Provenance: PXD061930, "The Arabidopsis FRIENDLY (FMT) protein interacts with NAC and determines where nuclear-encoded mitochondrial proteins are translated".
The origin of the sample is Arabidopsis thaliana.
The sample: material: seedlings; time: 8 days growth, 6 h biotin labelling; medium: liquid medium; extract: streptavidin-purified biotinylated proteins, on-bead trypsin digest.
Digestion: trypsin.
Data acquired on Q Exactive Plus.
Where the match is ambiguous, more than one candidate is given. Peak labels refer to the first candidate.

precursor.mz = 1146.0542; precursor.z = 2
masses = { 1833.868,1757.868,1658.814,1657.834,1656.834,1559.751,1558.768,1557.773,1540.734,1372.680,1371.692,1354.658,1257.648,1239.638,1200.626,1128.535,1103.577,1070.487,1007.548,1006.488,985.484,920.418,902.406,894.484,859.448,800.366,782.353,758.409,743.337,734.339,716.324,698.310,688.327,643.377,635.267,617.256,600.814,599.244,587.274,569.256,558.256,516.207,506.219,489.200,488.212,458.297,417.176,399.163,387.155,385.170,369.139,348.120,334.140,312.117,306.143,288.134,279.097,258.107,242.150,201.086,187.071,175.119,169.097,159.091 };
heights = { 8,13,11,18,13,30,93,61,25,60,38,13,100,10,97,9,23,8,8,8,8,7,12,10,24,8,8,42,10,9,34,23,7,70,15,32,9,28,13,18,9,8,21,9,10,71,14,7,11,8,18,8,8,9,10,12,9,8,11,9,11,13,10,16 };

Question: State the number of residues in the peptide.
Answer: Its length is 21 residues.

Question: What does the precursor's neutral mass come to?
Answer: M = (m/z − 1.00728) × 2 = 2290.094 Da.

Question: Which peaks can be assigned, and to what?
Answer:
| m/z | ion |
|---|---|
| 458.30 | y(4) |
| 643.38 | y(6) +GQ |
| 758.41 | y(7) +N[Deamidated] |
| 859.45 | y(8) +T |
| 1103.58 | y(10) +PF |
| 1200.63 | y(11) +P |
| 600.81 | y(11)(2+) |
| 1257.65 | y(12) +G |
| 1371.69 | y(13) +N |
| 1557.77 | y(14) +W |
| 1656.83 | y(15) +V |
| 1757.87 | y(16) +T |
| 201.09 | b(2) +EA |
| 387.16 | b(4) +EG |
| 635.27 | b(6) +FT |
| 734.34 | b(7) +V |
| 920.42 | b(8) +W |
| 1239.64 | y(12)-H2O |
| 1354.66 | y(13)-NH3 |
| 1540.73 | y(14)-NH3 |
| 312.12 | b(3)-H2O |
| 369.14 | b(4)-H2O |
| 516.21 | b(5)-H2O |
| 617.26 | b(6)-H2O |
| 716.32 | b(7)-H2O |
| 902.41 | b(8)-H2O |
| 187.07 | int EG |
| 258.11 | int AEG |
| 288.13 | int GFT-H2O |
| 306.14 | int GFT |
| 334.14 | int EGF |
| 558.26 | int PPFTN[Deamidated] |
| 159.09 | Imm-W |
| 1558.77 | y(14) iso1 |
| 1657.83 | y(15) iso1 |

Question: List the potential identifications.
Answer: EAEGFTVWNGPPFTN[Deamidated]GQPTLK (0.99)

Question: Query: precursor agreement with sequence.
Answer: Taking 1146.0526 as the calculated m/z, the error equals +1.4 ppm.

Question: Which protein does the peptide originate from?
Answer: Eukaryotic translation initiation factor 2A (At1g73180, Q9CAT3), residues 13 to 33 (other genes whose proteins hold it: 2).

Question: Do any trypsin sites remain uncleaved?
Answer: None.